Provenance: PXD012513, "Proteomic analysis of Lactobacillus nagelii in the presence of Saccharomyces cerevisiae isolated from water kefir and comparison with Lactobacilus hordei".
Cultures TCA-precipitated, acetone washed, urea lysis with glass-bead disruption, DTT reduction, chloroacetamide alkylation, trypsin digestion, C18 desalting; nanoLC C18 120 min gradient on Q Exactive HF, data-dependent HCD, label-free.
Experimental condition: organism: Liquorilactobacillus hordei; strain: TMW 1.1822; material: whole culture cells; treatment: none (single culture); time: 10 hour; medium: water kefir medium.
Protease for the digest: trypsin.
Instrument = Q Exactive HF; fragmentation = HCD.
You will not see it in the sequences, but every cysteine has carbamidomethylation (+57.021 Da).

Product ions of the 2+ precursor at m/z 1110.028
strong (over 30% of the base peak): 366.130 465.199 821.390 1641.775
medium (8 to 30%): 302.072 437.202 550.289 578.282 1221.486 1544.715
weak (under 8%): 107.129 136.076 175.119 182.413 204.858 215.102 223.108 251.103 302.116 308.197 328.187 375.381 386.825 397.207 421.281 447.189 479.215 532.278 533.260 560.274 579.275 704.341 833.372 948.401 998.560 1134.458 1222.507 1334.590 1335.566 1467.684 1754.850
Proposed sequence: SYDVLPPLLSADDEGSAAQDR
How sure: very high, 99%
Other possibilities: -
Mods: none
Elemental formula: C94H147N25O37
Calculated monoisotopic mass: 2218.0390 Da
Cleavages seen: 13 of 20
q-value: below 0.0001
Neutral mass: 2218.041 Da
Fragment annotation: 175.12 (y1 +R), 560.27 (y5), 704.34 (y7 +GS), 833.37 (y8 +E), 948.40 (y9 +D), 1134.46 (y11 +AD), 1221.49 (y12 +S), 1334.59 (y13 +L), 1544.72 (y15 +PL), 1641.78 (y16 +P), 821.39 (y16++), 1754.85 (y17 +L), 251.10 (b2 +SY), 366.13 (b3 +D), 465.20 (b4 +V), 578.28 (b5 +L), 998.56 (b9), 447.19 (b4-H2O), 223.11 (a2), 437.20 (a4), 550.29 (a5), 215.10 (DV internal), 308.20 (LPP internal), 328.19 (DVL internal), 421.28 (LPPL internal), 136.08 (Y immonium)